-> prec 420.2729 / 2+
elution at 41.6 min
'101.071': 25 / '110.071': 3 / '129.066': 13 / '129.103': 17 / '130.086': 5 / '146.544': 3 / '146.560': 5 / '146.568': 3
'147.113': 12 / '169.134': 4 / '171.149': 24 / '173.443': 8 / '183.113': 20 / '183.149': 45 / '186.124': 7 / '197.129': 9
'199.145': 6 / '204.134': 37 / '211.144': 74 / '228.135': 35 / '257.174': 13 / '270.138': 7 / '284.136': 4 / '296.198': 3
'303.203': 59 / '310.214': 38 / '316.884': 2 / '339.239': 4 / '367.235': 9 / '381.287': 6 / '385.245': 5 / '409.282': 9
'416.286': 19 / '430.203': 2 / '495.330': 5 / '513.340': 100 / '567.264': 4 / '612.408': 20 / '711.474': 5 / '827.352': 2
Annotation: 147.113: y1 +K, 204.134: y2 +G, 303.203: y3 +V, 416.286: y4 +L, 513.340: y5 +P, 257.174: y5 2+, 612.408: y6 +V, 711.474: y7 +V, 129.066: b2 +GA, 228.135: b3 +V, 129.103: y1-H2O, 130.086: y1-NH3, 186.124: y2-H2O, 101.071: a2, 169.134: int VP-CO, 171.149: int VV-CO, 183.149: int PL-CO, 197.129: int VP, 199.145: int VV, 211.144: int PL, 296.198: int VVP, 310.214: int VPL, 367.235: int AVVP, 409.282: int VVPL
First choice: GAVVPLVGK - 99%
Formula: C39H70N10O10 | Monoisotopic mass: 838.5276 Da | Bond coverage: 7 of 8 | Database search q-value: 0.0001 | Taxon: Homo sapiens | Neutral mass: 838.531 Da

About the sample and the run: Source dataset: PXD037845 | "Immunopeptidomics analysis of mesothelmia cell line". The material is from Homo sapiens. Measurement was carried out with no protease digestion. These spectra were measured on Orbitrap Fusion.